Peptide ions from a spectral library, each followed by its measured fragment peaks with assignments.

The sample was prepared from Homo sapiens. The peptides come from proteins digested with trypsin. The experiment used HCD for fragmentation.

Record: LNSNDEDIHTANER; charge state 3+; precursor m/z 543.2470
```text
139.620=73
139.713=106
139.724=62
148.062=194
148.072=159
173.462=116
174.089=72
175.120=159 [y1]
183.114=172
200.142=71 [a2]
211.109=172 [b2-NH3]
214.121=100
223.112=76
225.324=71
228.136=184 [b2]
229.003=78
244.167=77
307.160=81
364.181=242 [y6++]
411.720=107 [y7-H2O++]
418.207=131 [y3]
420.726=149 [y7++]
489.240=210 [y4]
494.232=103
502.180=430
524.266=1000
533.750=130 [y9-H2O++]
534.767=113
561.184=160
562.212=308
590.296=719 [y5]
600.272=252 [y10++]
645.307=90
657.299=140 [y11++]
691.803=198 [y12-H2O++]
700.811=326 [y12++]
727.351=756 [y6]
740.808=110
749.325=339 [y13-NH3++]
757.834=224 [y13++]
774.343=112
840.441=195 [y7]
841.434=84
873.431=103
955.460=108 [y8]
956.461=130
998.431=115
1199.523=141 [y10]
```
Confidence: near certain

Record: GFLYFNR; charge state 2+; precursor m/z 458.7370
```text
94.144=32
94.271=30
104.761=43
120.081=388 [imm F]
129.103=98
135.372=45
136.077=141 [imm Y]
139.765=52
139.884=69
147.113=70
149.048=53
162.163=54
173.462=88
173.470=41
175.120=141 [y1]
177.103=634 [a2]
205.099=138 [b2]
249.162=126
272.138=124 [y2-NH3]
283.147=87
289.165=100 [y2]
352.161=67
419.211=80 [y3-NH3]
436.234=393 [y3]
582.283=75
599.299=1000 [y4]
712.383=670 [y5]
924.084=66
```
Confidence: near certain

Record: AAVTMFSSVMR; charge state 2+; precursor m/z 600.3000
```text
110.071=36
110.749=34
115.022=38
115.087=123 [a2]
119.394=31
120.082=178 [imm F]
129.103=141
135.081=75
136.077=52
143.082=137 [b2]
147.113=58
150.170=44
153.425=44
157.100=51
159.094=73
160.044=53
163.113=389
167.020=46
170.071=42
171.150=124
173.129=82
173.439=386
175.121=111 [y1]
176.022=64
178.054=393
185.167=44
189.327=42
197.130=97
199.146=72
201.124=110
205.102=45
210.027=379
212.023=51
212.043=223
219.017=53
221.032=76
226.122=78
228.872=52
234.994=255
242.152=52 [b3]
249.129=65
262.057=60
277.120=95
325.189=114 [b4-H2O]
343.201=79 [b4]
355.018=51
375.209=138
389.033=89
411.554=52
456.242=51
460.243=64
468.740=90
492.275=59
536.274=153
551.336=360
557.370=76
579.299=338 [y5]
607.327=74
633.302=94
635.323=70
710.358=74
711.365=111
712.351=89
720.411=132
721.421=136
726.367=882 [y6]
746.382=88
748.406=302
767.347=103
809.474=87
833.493=103
834.491=120
857.405=528 [y7]
861.486=131
862.489=134
889.504=218
922.561=89
935.481=87
936.484=158
958.456=1000 [y8]
974.498=265
1002.590=186
1057.528=109 [y9]
```
Confidence: near certain

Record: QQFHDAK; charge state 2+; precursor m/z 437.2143
```text
101.071=139 [a1]
110.072=339 [imm H]
115.087=94
116.710=49
120.081=253 [imm F]
120.089=39
128.083=103
129.067=232
129.103=802 [y1-H2O]
130.087=375 [y1-NH3]
146.093=73
147.114=516 [y1]
152.478=42
175.120=73
177.050=48
195.077=73
200.140=106 [y2-H2O]
210.026=64
211.122=118
212.104=98
218.151=1000 [y2]
232.572=61
239.116=310 [b2-H2O]
240.100=201 [b2-NH3]
253.095=326 [internal-HD]
262.126=135 [b4-H2O++]
283.647=78
285.134=175 [internal-FH]
309.159=66 [y5++]
319.640=319 [b5-H2O++]
324.133=76 [internal-HDA]
333.180=358 [y3]
352.130=65
364.177=60
364.676=73 [y6-NH3++]
386.186=150 [b3-H2O]
387.717=177
400.164=286 [internal-FHD]
419.203=77
419.698=96
420.692=64
428.212=239 [prec-H2O++]
428.706=342 [prec-NH3++]
430.231=95
452.228=69 [y4-H2O]
470.240=385 [y4]
471.201=105 [internal-FHDA]
495.252=127
496.237=252
511.198=100
523.246=140 [b4-H2O]
524.235=175 [b4-NH3]
541.252=79 [b4]
571.328=84
594.253=53
599.310=198
600.300=67
617.311=377 [y5]
621.248=120
622.239=128
638.273=575 [b5-H2O]
639.260=987 [b5-NH3]
692.272=59
700.368=95
709.310=104 [b6-H2O]
710.298=97 [b6-NH3]
711.136=66
711.273=78
727.333=81
728.348=252 [y6-NH3]
746.369=93
```
Confidence: near certain